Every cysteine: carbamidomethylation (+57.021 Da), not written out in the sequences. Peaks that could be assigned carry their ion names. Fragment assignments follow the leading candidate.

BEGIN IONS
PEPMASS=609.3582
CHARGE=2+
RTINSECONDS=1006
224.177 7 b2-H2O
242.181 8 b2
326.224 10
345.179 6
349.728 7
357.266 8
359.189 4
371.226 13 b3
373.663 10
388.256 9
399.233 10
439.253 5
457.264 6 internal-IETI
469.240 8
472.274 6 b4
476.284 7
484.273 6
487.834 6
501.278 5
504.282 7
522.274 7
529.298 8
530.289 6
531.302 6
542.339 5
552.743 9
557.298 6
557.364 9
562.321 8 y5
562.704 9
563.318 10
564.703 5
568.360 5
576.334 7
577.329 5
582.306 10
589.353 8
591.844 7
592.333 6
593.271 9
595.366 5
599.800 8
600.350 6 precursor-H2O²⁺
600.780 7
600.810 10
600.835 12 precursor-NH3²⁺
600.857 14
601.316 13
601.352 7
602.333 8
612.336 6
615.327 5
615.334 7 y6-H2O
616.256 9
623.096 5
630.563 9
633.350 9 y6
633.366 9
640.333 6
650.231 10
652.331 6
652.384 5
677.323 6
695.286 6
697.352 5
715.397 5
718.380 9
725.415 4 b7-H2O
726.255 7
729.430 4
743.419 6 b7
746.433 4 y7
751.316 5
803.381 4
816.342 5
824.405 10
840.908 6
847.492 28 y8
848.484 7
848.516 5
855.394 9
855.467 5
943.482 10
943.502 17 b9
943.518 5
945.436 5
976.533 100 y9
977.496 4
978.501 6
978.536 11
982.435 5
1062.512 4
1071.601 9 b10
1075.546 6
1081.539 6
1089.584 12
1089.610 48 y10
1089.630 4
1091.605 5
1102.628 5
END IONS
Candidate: KIETIASAEKK (high, 99%)
Elemental formula: C53H96N14O18
Intensity explained: 34%
Backbone bonds with an ion: 9 of 10
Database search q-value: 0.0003
Taxon: Candidatus Lokiarchaeum
Observed mass: 1216.702 Da

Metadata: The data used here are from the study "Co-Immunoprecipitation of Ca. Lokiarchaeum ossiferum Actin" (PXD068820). Species: Candidatus Lokiarchaeum ossiferum. The peptides result from digestion with trypsin. The instrument used was timsTOF HT.